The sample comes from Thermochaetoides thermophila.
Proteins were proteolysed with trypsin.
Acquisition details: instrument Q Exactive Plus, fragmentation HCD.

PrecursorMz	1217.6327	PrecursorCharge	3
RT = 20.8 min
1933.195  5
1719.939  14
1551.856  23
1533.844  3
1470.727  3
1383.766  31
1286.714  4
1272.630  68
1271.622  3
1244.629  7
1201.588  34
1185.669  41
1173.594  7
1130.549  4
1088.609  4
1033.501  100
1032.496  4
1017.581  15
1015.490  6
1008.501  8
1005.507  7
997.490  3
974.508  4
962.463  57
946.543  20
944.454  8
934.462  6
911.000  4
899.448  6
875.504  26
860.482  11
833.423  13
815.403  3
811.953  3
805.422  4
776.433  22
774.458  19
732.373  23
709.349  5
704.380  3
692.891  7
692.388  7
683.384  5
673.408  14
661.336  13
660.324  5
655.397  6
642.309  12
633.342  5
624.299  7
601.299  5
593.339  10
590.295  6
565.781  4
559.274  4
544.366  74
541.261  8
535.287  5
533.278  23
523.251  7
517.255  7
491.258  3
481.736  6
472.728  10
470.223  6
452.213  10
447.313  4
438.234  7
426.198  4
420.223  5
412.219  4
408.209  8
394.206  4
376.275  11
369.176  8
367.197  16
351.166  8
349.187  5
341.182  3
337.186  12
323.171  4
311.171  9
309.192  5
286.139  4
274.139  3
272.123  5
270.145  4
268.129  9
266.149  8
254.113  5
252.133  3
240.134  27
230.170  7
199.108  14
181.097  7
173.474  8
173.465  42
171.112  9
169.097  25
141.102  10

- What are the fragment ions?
  * 376.275 = y1 +K(+229.16)
* 447.313 = y2 +A
* 544.366 = y3 +P
* 673.408 = y4 +E
* 774.458 = y5 +T
* 875.504 = y6 +T
* 946.543 = y7 +A
* 1017.581 = y8 +A
* 1088.609 = y9 +A
* 1185.669 = y10 +P
* 593.339 = y10++
* 1286.714 = y11 +T
* 1383.766 = y12 +P
* 692.388 = y12++
* 1551.856 = y14 +PA
* 776.433 = y14++
* 811.953 = y15++ +A
* 1719.939 = y16 +P
* 860.482 = y16++
* 911.000 = y17++ +T
* 533.278 = b3 +(+229.16)-STD
* 590.295 = b4 +G
* 661.336 = b5 +A
* 732.373 = b6 +A
* 833.423 = b7 +T
* 962.463 = b8 +E
* 1033.501 = b9 +A
* 1130.549 = b10 +P
* 1201.588 = b11 +A
* 1272.630 = b12 +A
* 1470.727 = b14 +PT
* 655.397 = y4-H2O
* 683.384 = y12-H2O++
* 1533.844 = y14-H2O
* 815.403 = b7-H2O
* 944.454 = b8-H2O
* 1015.490 = b9-H2O
* 633.342 = a5
* 704.380 = a6
* 805.422 = a7
* 1005.507 = a9
* 1173.594 = a11
* 1244.629 = a12
* 141.102 = internal AP-CO
* 169.097 = internal AP
* 171.112 = internal PT-CO
* 181.097 = internal PT-H2O
* 199.108 = internal PT
* 240.134 = internal APA
* 252.133 = internal APT-H2O
* 266.149 = internal PAP
* 268.129 = internal PTS-H2O
* 270.145 = internal APT
* 274.139 = internal TTA
* 286.139 = internal PTS
* 311.171 = internal APAA
* 337.186 = internal PAAP
* 341.182 = internal AAPT
* 367.197 = internal TPAP
* 369.176 = internal EAPA
* 412.219 = internal PAAAT
* 438.234 = internal PAAPT
* 535.287 = internal PAPAPT
* 559.274 = internal PTSTTA
* 230.170 = cleaved tag
* 692.891 = y12++ isotope

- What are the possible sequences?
  (+229.16)-STDGAATEAPAAPTSTTATPAPAPTPAAATTEPAK(+229.16)
Chance of being right: 99%